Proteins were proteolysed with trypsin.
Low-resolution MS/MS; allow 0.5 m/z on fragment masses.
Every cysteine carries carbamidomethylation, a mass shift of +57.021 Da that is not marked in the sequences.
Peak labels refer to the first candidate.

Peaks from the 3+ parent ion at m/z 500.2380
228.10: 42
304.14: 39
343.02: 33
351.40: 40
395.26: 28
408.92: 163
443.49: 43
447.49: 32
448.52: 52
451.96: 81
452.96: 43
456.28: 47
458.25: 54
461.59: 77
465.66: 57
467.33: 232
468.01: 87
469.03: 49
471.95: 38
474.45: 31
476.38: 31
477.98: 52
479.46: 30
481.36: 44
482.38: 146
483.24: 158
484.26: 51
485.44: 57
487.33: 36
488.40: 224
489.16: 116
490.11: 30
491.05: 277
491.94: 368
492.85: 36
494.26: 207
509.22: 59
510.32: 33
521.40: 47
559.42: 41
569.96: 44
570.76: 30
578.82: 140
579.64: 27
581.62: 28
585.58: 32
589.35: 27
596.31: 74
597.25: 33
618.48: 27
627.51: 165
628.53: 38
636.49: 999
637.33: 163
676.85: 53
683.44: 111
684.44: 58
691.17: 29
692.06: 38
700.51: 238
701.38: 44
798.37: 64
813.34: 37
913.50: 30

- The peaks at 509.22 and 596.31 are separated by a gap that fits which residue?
  Observed difference: 87.09. Matching residue: serine (S). Residue mass: 87.03.

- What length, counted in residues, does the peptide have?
  The peptide is 14 residues long.

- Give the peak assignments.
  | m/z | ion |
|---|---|
| 636.49 | y12(2+) |
| 700.51 | y13(2+) |
| 467.33 | y13(3+) |
| 494.26 | precursor-H2O(3+) |
| 627.51 | y12-H2O(2+) |
| 408.92 | b7(2+) |
| 578.82 | y11(2+) |
| 683.44 | y7 or b6-H2O |
| 451.96 | b13(3+) or b8(2+) |
| 596.31 | y6 |
| 509.22 | y5 |
| 458.25 | b4 |
| 676.85 | b13(2+) |
| 521.40 | y10(2+) |
| 228.10 | b2 |
| 597.25 | y6+i |
| 395.26 | y3 |

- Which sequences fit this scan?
  VKDDKDDSSGGTFK - firm, 99%

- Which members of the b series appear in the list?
  b2, b4, b7 and b13.

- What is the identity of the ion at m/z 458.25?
  m/z 458.25 is assigned as b4, that is, the first 4 residues (VKDD), charge 1+.